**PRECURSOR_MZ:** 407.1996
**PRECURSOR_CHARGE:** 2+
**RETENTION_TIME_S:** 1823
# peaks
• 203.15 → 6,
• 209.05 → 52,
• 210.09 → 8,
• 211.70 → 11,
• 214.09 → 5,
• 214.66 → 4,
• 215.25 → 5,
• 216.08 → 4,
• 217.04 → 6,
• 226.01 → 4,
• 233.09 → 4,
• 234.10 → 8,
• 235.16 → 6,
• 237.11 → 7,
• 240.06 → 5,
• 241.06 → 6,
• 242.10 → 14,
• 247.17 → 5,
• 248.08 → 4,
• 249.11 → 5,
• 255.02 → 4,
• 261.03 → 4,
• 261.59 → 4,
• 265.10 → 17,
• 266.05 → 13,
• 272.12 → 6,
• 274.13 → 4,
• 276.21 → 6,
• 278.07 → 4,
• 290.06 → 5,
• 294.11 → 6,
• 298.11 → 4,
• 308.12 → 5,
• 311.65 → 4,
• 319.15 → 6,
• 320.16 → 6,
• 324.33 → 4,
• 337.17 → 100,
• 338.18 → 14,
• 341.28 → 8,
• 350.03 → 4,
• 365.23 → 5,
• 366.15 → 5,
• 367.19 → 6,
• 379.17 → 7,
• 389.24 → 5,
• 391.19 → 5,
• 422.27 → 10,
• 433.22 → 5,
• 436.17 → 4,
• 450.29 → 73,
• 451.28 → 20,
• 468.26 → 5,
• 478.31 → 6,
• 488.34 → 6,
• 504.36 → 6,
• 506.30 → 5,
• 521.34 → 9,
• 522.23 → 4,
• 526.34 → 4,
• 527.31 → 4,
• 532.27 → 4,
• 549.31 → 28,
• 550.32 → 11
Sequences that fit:
- AHQLVMD - leaning, 75%
- something else - doubtful, 25%
Precursor neutral mass: 812.385 Da
Ions assigned: 209.05 b2; 265.10 y2; 319.15 b3-H2O; 320.16 b3-NH3; 337.17 b3; 422.27 a4; 433.22 b4-NH3; 450.29 b4; 451.28 b4 iso1; 521.34 a5; 532.27 b5-NH3; 549.31 b5; 550.32 b5 iso1

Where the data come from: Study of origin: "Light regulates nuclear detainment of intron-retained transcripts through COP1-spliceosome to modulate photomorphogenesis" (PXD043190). Source organism: Arabidopsis thaliana. The study asks how light and the E3 ligase COP1 control intron retention and nuclear detainment of intron-retained transcripts through the spliceosome during Arabidopsis seedling photomorphogenesis. For this proteomics part, tagged dominant cop1-6 suppressor proteins (DCS1–DCS6) were immunoprecipitated from overexpression lines, and co-purified proteins were identified to define the DCS interactomes and their links to the spliceosome. Conditions of this sample: genotype: DCS5 overexpression (YFP tag); treatment: immunoprecipitation bait DCS5 (YFP tag). Peptides were generated by digestion with trypsin. MS2 spectra: HCD, acquired on Orbitrap Fusion. MS2 resolution: low (0.5 m/z tolerance).